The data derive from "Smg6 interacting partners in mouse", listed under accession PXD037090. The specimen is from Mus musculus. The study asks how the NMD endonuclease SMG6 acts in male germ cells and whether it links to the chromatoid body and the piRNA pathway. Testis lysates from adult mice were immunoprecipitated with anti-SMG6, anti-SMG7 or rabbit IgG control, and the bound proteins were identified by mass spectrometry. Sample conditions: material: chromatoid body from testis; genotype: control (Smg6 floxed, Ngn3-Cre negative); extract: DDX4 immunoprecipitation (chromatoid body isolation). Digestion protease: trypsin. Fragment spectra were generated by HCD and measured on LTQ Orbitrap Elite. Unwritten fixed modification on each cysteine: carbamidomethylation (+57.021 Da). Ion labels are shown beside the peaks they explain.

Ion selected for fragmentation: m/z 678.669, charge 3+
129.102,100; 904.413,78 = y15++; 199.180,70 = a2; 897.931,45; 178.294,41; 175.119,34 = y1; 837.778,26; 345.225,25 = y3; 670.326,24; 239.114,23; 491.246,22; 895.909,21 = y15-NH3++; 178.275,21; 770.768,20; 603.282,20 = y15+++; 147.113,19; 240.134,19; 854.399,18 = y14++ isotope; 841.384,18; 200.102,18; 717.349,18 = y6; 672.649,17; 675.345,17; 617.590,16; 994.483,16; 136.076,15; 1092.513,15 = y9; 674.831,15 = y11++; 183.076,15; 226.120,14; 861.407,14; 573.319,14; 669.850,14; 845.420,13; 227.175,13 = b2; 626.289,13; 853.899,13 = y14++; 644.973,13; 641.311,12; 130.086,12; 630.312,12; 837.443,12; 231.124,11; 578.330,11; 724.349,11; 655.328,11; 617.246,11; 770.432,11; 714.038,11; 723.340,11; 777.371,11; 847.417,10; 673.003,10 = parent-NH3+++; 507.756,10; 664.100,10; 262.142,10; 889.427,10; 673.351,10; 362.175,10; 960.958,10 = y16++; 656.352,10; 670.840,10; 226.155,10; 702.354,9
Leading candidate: LITDNEKQCSKQEDGIR
ID confidence: secure, 99%
PTMs: only the fixed ones
Monoisotopic mass: 2032.9848 Da
Intensity explained: 30%
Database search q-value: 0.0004
From protein: Structural maintenance of chromosomes protein 1B (Smc1b, Q920F6)
Protein's organism: Mus musculus
Stretches of unproven order: D4-E6, K7-Q8, C9-K11, Q12-D14, G15-I16